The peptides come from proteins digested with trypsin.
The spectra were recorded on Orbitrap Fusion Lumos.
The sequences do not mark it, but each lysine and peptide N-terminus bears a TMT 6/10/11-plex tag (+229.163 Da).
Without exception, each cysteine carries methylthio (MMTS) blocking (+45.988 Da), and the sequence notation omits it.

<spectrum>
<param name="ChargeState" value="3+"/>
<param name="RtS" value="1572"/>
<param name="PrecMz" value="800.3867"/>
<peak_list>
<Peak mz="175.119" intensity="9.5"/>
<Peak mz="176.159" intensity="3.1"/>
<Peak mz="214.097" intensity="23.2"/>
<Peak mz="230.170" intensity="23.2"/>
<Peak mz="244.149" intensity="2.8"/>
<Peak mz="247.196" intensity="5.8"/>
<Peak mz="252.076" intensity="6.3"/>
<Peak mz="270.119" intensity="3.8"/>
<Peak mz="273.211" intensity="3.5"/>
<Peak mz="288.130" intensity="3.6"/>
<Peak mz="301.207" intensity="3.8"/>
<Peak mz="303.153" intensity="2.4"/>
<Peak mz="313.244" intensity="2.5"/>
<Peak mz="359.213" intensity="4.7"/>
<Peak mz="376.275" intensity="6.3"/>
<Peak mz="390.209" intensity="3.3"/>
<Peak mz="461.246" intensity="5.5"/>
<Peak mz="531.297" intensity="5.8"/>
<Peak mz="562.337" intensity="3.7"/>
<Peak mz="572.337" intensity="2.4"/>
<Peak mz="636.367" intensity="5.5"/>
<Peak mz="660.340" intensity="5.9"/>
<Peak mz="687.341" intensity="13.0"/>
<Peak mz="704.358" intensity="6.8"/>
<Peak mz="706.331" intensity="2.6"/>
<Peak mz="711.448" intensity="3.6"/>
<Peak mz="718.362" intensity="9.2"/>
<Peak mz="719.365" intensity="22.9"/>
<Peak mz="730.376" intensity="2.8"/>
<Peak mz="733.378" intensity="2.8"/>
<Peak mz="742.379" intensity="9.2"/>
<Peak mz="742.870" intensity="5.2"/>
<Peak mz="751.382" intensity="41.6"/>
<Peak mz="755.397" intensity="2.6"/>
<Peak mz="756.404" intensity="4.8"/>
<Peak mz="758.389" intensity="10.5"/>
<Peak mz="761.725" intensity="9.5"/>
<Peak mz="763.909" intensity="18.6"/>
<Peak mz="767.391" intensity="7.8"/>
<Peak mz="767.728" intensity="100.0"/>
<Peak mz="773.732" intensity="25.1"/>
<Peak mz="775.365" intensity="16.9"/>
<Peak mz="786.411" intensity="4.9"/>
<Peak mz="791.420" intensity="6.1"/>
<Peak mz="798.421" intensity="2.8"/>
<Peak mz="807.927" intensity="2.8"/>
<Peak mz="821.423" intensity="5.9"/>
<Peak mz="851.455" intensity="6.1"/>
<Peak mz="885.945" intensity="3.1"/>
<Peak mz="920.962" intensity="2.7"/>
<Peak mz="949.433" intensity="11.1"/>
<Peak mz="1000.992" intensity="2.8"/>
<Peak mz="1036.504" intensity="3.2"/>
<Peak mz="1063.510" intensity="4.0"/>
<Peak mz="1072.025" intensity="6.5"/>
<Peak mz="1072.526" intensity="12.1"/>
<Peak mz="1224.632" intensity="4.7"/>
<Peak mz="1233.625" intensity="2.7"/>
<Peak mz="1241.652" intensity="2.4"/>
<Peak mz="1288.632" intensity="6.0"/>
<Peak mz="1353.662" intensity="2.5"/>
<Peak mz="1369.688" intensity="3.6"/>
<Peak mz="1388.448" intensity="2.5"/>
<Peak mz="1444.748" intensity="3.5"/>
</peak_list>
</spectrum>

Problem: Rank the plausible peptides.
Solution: ATEEDGS(+79.97)EQKVPEATNR (prob. 99%)

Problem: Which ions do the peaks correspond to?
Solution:
175.119	y1
230.170	intact tag
273.211	a1
301.207	b1
390.209	y3
461.246	y4
531.297	b3
572.337	y8++
636.367	y9++
660.340	b4
687.341	y6
758.389	b10-H3PO4++
763.909	y12-H3PO4++
767.728	prec-H3PO4+++
775.365	b5
786.411	y7
807.927	b11-H3PO4++
821.423	y13-H3PO4++
885.945	y14-H3PO4++
920.962	b13-H3PO4++
1000.992	y16-H3PO4++

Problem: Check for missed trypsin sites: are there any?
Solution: 1, on the C-terminal side of K10.